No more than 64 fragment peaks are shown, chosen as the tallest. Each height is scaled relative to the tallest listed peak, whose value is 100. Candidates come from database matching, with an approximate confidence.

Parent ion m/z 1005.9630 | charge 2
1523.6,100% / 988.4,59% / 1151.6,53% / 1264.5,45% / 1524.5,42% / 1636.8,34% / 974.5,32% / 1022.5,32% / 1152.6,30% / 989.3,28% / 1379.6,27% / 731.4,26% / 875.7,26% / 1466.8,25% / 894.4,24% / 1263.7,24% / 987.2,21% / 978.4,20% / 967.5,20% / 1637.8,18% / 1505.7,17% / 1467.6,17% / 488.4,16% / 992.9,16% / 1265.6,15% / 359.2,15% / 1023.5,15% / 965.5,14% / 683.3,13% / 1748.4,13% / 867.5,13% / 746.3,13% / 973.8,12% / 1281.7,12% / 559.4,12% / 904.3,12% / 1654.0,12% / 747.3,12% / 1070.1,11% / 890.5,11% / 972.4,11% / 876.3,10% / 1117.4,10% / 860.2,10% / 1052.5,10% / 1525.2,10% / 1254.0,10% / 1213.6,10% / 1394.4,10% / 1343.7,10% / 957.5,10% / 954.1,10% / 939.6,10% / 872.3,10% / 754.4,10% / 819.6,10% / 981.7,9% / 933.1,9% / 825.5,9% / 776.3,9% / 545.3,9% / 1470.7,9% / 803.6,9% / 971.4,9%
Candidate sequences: {"NM[Oxidation]LLGSDLEQM[Dioxidation]GDAELAR": 0.90}
Formula: C80H135N23O33S2 | Calculated monoisotopic mass: 2009.9034 Da | Precursor error: +4.0 ppm | Explained intensity: 51% | Observed mass: 2009.911 Da | Stretches of unproven order: N1-M2, L4-G5, G12-D13, A14-E15, L16-R18
Assigned peaks: 359.2 (y3+); 559.4 (y5+); 731.4 (y7+); 894.4 (y8+); 1022.5 (y9+); 1151.6 (y10+); 1264.5 (y11+); 1379.6 (y12+); 1466.8 (y13+); 1636.8 (y15+); 875.7 (y16++); 545.3 (b5+); 1117.4 (b10+); 971.4 (b9-H2O+); 972.4 (b9-NH3+); 1263.7 (b11-NH3+); 488.4 (y4+ or b4+); 1505.7 (b14-H2O+ or y14-H2O+); 1523.6 (y14+ or b14+); 1023.5 (y9+ isotope); 1152.6 (y10+ isotope); 1265.6 (y11+ isotope); 1467.6 (y13+ isotope); 1637.8 (y15+ isotope)

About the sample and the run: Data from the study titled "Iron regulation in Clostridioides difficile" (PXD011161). This one is from Clostridioides difficile 050-P50-2011. Digestion was done with trypsin. Setup: LTQ Orbitrap Elite, CID. Low-resolution MS/MS; allow 0.5 m/z on fragment masses.